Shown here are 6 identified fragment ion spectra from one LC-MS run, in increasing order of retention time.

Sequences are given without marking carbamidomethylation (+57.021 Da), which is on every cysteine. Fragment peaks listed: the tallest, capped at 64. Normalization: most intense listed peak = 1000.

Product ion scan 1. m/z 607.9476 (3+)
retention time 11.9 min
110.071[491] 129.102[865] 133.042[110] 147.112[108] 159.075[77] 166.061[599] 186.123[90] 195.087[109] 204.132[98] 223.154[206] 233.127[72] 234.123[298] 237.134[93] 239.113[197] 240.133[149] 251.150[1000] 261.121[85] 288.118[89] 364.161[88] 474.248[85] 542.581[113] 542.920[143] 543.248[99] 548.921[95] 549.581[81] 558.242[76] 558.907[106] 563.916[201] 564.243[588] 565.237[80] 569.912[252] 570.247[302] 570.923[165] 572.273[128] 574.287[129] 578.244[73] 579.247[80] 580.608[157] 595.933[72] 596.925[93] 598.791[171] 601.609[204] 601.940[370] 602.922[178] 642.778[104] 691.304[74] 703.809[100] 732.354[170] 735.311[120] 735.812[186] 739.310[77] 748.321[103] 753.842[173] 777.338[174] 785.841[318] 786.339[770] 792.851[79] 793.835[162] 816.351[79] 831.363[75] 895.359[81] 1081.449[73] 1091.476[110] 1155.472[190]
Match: IHTGERPYECSKCGK
Match probability: 0.90
Modified residues: only the fixed ones | Calculated mass: 1820.8298 Da | Precursor mass error: -4.8 ppm | Order not shown by the fragments: G4-E5, R6-E9, C10-K12
Peaks accounted for: b(2)+ = 251.150, y(1)-H2O+ = 129.102, y(13)++ = 786.339, Imm-H = 110.071, p-H2O+++ = 601.940, y(14)+++ = 570.247, a(2)+ = 223.154, y(12)++ = 735.812, y(13)-H2O++ = 777.338, Imm-C(cam) = 133.042, y(1)+ = 147.112, y(10)++ = 642.778, y(2)+ = 204.132, y(2)-H2O+ = 186.123, internal TGE = 288.118, y(3)+ = 364.161, y(6)+ = 739.310

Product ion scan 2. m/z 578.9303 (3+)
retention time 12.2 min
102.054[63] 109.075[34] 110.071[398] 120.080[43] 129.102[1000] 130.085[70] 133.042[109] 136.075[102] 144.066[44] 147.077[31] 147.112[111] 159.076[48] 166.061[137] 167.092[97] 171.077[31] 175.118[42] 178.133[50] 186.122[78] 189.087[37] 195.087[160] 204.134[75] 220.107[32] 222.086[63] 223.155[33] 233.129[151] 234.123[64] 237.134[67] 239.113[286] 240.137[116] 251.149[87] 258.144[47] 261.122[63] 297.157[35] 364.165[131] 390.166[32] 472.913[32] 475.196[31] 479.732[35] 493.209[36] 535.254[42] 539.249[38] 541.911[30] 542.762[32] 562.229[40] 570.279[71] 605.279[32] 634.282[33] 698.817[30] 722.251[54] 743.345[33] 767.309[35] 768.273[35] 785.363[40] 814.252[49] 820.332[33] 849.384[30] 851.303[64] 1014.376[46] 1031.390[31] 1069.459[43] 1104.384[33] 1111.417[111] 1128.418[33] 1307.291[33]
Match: VHTGGKPYQCNECGK
Match probability: 0.90
Modified residues: only the fixed ones | Calculated mass: 1733.7614 Da | Precursor mass error: +4.4 ppm | Order not shown by the fragments: V1-H2, T3-N11
Peaks accounted for: y(1)-H2O+ = 129.102, Imm-H = 110.071, y(3)+ = 364.165, y(1)+ = 147.112, Imm-C(cam) = 133.042, Imm-Y = 136.075, y(2)-H2O+ = 186.122, y(2)+ = 204.134, y(1)-NH3+ = 130.085, b(2)+ = 237.134, Imm-E = 102.054, y(4)+ = 493.209, y(4)-H2O+ = 475.196

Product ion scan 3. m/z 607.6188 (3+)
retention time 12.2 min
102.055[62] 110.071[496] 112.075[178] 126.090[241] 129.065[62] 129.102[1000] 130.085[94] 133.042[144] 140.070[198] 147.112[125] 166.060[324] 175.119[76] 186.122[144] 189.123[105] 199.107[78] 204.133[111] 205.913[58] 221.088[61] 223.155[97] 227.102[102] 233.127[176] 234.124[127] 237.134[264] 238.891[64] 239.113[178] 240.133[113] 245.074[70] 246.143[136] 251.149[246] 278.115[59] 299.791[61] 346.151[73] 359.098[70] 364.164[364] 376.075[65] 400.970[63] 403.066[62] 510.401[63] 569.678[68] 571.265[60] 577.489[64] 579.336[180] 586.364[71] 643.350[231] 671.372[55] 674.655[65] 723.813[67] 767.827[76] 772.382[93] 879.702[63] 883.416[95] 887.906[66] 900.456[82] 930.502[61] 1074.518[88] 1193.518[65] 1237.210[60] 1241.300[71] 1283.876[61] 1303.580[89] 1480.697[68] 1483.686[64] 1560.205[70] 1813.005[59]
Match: IHTKEKPYGCNECGK
Match probability: 0.90
Modified residues: only the fixed ones | Calculated mass: 1819.8345 Da | Precursor mass error: +0.0 ppm | Order not shown by the fragments: I1-H2, T3-E12
Peaks accounted for: y(1)-H2O+ = 129.102, Imm-H = 110.071, y(3)+ = 364.164, b(2)+ = 251.149, Imm-C(cam) = 133.042, y(2)-H2O+ = 186.122, y(1)+ = 147.112, y(2)+ = 204.133, a(2)+ = 223.155, y(1)-NH3+ = 130.085, Imm-E = 102.055

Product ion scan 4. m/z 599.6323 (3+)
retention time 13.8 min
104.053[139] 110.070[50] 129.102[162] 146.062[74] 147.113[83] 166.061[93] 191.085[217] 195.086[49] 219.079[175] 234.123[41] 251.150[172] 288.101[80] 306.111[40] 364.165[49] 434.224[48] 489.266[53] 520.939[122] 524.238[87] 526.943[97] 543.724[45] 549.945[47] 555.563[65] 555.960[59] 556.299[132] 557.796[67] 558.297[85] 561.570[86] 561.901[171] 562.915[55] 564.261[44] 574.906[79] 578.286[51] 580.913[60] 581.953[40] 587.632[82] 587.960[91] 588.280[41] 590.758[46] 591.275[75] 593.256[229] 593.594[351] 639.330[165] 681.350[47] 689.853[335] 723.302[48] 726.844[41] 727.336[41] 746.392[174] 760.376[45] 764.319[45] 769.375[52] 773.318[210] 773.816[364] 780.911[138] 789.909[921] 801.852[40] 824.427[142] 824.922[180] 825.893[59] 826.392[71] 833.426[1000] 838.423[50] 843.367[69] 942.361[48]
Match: MSSLTYHHRLHTGEK
Match probability: 0.99
Modified residues: none | Calculated mass: 1795.8788 Da | Precursor mass error: -2.1 ppm | Order not shown by the fragments: H8-H11, T12-E14
Peaks accounted for: y(14)++ = 833.426, y(13)++ = 789.909, y(11)++ = 689.853, a(2)+ = 191.085, y(14)-H2O++ 13C = 824.922, b(2)+ = 219.079, y(12)++ = 746.392, internal LH = 251.150, y(10)++ = 639.330, y(1)-H2O+ = 129.102, y(14)-H2O++ = 824.427, Imm-M = 104.053, y(13)-H2O++ = 780.911, y(13)+++ = 526.943, y(9)++ 13C = 558.297, y(1)+ = 147.113, b(3)-H2O+ = 288.101, b(14)++ 13C = 826.392, y(9)++ = 557.796, b(14)++ = 825.893, y(8)++ = 489.266, Imm-H = 110.070, y(4)+ = 434.224, b(3)+ = 306.111

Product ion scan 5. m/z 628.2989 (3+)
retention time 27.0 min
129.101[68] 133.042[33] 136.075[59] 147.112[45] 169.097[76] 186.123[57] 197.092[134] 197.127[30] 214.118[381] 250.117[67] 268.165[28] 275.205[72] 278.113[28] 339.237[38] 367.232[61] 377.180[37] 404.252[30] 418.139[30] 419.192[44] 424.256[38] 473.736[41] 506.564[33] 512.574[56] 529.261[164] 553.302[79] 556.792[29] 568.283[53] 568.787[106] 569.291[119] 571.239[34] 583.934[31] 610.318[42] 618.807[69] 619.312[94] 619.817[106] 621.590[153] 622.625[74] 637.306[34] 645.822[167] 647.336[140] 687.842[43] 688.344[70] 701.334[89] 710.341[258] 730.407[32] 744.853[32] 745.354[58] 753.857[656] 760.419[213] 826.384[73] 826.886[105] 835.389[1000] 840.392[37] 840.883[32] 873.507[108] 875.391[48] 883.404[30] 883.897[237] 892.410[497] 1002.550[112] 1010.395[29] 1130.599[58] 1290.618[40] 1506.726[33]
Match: VNYSECQEILNEEKK
Match probability: 0.99
Modified residues: only the fixed ones | Calculated mass: 1881.8778 Da | Precursor mass error: -1.6 ppm | Order not shown by the fragments: N11-E12
Peaks accounted for: y(13)++ = 835.389, y(12)++ = 753.857, y(14)++ = 892.410, b(2)+ = 214.118, y(11)++ = 710.341, y(14)-NH3++ = 883.897, y(6)+ = 760.419, y(10)++ = 645.822, y(5)+ = 647.336, b(2)-NH3+ = 197.092, y(8)+ = 1002.550, y(7)+ = 873.507, y(13)-NH3++ = 826.886, y(11)-H2O++ = 701.334, p-NH3+++ = 622.625, y(13)-H2O++ = 826.384, y(2)+ = 275.205, y(1)-H2O+ = 129.101, internal NY-CO = 250.117, Imm-Y = 136.075, y(12)-NH3++ = 745.354, y(9)+ = 1130.599, a(2)+ = 186.123, y(1)+ = 147.112, y(10)+ = 1290.618, b(3)+ = 377.180, y(10)-NH3++ = 637.306, Imm-C(cam) = 133.042, y(12)+ = 1506.726, y(12)-H2O++ = 744.853, y(14)-H2O++ = 883.404, y(3)+ = 404.252, internal ECQ = 418.139, b(8)+ = 1010.395, y(9)-H2O++ = 556.792, internal NY = 278.113

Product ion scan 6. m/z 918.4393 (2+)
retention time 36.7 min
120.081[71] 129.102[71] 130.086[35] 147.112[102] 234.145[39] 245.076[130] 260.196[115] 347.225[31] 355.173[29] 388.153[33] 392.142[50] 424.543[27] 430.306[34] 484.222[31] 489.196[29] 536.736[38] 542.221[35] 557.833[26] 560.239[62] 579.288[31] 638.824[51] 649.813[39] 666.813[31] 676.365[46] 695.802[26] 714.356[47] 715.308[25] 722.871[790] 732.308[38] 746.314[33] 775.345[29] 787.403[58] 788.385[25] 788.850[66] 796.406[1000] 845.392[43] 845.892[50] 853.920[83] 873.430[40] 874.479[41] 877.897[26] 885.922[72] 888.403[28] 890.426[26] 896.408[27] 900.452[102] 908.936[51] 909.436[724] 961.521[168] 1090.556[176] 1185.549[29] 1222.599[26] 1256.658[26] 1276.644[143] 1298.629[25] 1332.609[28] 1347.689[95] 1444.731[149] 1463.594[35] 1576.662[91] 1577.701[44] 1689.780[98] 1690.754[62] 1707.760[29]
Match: EDFPAWESCRQGLIK
Match probability: 0.99
Modified residues: only the fixed ones | Calculated mass: 1834.8672 Da | Precursor mass error: -1.7 ppm | Order not shown by the fragments: C9-Q11
Peaks accounted for: y(13)++ = 796.406, y(12)++ = 722.871, p-H2O++ = 909.436, y(9)+ = 1090.556, y(8)+ = 961.521, y(12)+ = 1444.731, y(10)+ = 1276.644, b(2)+ = 245.076, y(2)+ = 260.196, y(1)+ = 147.112, b(14)+ = 1689.780, y(11)+ = 1347.689, b(13)+ = 1576.662, y(14)++ = 853.920, y(1)-H2O+ = 129.102, Imm-F = 120.081, b(13)++ = 788.850, b(5)+ = 560.239, y(13)-H2O++ = 787.403, y(10)++ = 638.824, b(3)+ = 392.142, b(14)++ 13C = 845.892, y(12)-NH3++ = 714.356, b(14)++ = 845.392, y(7)+ = 874.479, b(12)++ = 732.308, b(5)-H2O+ = 542.221, y(1)-NH3+ = 130.086, b(12)+ = 1463.594, y(4)+ = 430.306, b(6)+ = 746.314, internal PAW = 355.173, b(4)+ = 489.196

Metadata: Conditions of this sample: run type: standard. The spectra were recorded with HCD fragmentation. Source: synthetic peptides.